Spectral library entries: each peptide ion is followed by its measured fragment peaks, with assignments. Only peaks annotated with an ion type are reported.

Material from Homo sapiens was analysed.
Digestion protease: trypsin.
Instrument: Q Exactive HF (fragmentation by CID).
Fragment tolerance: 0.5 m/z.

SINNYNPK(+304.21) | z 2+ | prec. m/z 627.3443
429.2	4	b4
434.2	2	y1-17
451.4	7	y1
527.3	14	y6^2+
548.3	100	y2
549.3	11	y2 isotope
574.2	4	b5-18
575.2	13	b5-17
576.3	2	b5-17 isotope
592.2	25	b5
593.2	5	b5 isotope
644.4	5	y3-18
662.4	44	y3
663.3	6	y3 isotope
688.3	5	b6-18
689.3	15	b6-17
690.2	3	b6-17 isotope
706.3	23	b6
707.3	4	b6 isotope
825.5	8	y4
939.6	3	y5
Confidence in the match: high, 99%